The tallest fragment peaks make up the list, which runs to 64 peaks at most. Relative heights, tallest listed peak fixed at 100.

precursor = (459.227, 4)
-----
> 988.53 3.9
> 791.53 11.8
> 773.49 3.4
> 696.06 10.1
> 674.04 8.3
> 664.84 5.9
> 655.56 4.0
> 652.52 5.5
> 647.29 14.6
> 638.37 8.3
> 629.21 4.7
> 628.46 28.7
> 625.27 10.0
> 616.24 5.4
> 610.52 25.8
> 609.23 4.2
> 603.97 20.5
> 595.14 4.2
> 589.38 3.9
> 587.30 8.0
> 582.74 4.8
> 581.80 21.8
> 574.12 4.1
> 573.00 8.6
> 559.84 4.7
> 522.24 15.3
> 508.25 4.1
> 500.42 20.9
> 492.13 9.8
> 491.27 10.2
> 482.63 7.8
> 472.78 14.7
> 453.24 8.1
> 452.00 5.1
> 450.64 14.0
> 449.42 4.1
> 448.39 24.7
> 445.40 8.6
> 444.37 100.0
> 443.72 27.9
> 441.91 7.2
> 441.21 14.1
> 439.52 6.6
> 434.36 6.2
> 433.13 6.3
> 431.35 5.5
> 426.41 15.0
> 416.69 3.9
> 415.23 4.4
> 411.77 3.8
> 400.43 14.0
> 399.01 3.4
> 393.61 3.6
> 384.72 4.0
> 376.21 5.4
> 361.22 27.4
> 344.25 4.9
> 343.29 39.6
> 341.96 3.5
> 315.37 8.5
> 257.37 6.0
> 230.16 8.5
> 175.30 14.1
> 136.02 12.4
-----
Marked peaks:
175.30: y1
625.27: y5
472.78: y8^2+
522.24: y9^2+
603.97: y10^2+
647.29: y11^2+
696.06: y12^2+
343.29: b1
444.37: b2
628.46: b4
791.53: b5
638.37: y11-H2O^2+
426.41: b2-H2O
610.52: b4-H2O
773.49: b5-H2O
315.37: a1
136.02: imm Y
445.40: b2 isotope
Top hit: (+229.16)-ITPSYVAFTPEGER with a calcium ion in place of two protons (+37.947 Da); the site is not settled (strong, 90%)
Taxon: Mus musculus
Measured neutral mass: 1832.879 Da

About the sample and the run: Species of origin: Mus musculus. Cross-sectional aging study of hearts from genetically diverse Diversity Outbred mice at 6, 12 and 18 months of age, combining transcriptome and TMT proteome data to find age-related changes and genetic loci modulating them. Ten mice of mixed age and sex were labelled per TMT 10-plex batch, and each batch was fractionated. Sample details: strain: Diversity Outbred; material: heart; mixed in run: 10 mice of ages 6, 12 and 18 months, both sexes. Digestion of the proteins employed trypsin. How were the spectra acquired? On Orbitrap Fusion, using CID. Fragment tolerance: 0.5 m/z.